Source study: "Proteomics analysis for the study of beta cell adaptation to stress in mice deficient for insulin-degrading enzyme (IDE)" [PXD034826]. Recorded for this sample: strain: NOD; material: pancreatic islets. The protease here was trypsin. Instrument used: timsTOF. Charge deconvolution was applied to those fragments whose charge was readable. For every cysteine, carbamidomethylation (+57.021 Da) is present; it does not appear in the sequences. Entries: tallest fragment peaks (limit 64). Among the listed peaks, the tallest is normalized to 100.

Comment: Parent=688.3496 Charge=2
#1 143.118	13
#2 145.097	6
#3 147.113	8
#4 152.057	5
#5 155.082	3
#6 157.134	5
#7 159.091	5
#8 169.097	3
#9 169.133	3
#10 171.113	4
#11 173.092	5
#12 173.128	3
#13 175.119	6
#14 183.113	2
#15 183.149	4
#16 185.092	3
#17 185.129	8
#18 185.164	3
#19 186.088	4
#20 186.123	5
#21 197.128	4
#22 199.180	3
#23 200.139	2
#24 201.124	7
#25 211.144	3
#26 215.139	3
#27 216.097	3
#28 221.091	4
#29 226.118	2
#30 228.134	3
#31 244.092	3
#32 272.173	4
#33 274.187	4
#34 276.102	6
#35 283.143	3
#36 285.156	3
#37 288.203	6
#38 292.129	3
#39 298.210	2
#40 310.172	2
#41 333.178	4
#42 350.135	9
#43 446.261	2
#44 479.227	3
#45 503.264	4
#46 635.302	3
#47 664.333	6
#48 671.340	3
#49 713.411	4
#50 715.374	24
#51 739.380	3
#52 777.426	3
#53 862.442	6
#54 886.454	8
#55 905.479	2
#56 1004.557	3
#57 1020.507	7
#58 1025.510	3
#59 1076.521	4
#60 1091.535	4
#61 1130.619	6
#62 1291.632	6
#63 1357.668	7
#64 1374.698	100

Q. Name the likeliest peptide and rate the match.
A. GLNADQLSMLGEK (99%)

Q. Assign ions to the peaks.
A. 147.113 y1 +K, 333.178 y3 +GE, 446.261 y4 +L, 664.333 y6 +SM, 777.426 y7 +L, 905.479 y8 +Q, 1020.507 y9 +D, 1091.535 y10 +A, 171.113 b2 +GL, 285.156 b3 +N, 1025.510 b10-H2O, 143.118 a2

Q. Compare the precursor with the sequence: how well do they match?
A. Since the calculated m/z is 688.3479, the error works out to +2.4 ppm.

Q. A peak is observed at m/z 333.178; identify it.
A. m/z 333.178 is labelled y3, which refers to the last 3 residues (GEK), charge 1+.

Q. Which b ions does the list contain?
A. b2 and b3.